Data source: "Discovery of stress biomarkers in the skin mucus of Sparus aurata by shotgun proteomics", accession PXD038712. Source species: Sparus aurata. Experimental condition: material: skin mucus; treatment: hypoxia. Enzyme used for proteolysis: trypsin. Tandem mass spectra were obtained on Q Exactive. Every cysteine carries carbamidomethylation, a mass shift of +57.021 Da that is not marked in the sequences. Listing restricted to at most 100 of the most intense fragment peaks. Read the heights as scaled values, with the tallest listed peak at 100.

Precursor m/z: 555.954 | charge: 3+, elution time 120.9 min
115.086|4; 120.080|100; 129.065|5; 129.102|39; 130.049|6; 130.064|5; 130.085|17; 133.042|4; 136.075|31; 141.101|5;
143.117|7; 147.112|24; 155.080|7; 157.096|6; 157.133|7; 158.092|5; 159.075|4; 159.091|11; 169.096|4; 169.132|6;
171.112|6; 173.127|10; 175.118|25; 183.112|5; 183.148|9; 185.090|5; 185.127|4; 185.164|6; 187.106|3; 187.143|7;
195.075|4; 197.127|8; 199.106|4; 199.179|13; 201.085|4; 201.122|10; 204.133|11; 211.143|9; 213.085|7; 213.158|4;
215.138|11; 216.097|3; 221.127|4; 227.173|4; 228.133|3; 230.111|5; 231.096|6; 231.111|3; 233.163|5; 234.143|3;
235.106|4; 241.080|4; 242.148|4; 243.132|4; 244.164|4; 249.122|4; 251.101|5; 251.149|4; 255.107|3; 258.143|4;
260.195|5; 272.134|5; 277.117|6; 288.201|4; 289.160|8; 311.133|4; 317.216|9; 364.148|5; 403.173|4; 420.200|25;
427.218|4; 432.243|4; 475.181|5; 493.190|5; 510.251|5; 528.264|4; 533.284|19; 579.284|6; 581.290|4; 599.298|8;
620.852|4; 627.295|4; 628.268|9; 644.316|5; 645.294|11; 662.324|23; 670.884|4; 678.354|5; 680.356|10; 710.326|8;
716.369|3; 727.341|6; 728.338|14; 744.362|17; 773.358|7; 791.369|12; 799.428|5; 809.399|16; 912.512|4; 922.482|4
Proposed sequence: KWDTNVIETFDIGK
P(correct): 0.98
Modified residues: none
Monoisotopic mass: 1664.8410 Da
Intensity explained: 37%
Measured neutral mass: 1664.840 Da
Interpreted peaks:
mz,ion
147.112,y1
204.133,y2
317.216,y3
432.243,y4
680.356,y6
809.399,y7
922.482,y8
158.092,b2++
645.294,b5
744.362,b6
129.102,y1-H2O
130.085,y1-NH3
187.106,y2-NH3
628.268,b5-NH3
727.341,b6-NH3
716.369,a6
364.148,TFD internal
493.190,ETFD internal
120.080,imm(F)
159.091,imm(W)
Probable co-eluting peptide: TPLSEAEFEEIMNR/3 at m/z 555.93, with y1 175.118, b2 199.106, y2 289.160, y3 420.200, b5 528.264, y4 533.284, b6 599.298, y5 662.324, b7 728.338, y6 791.369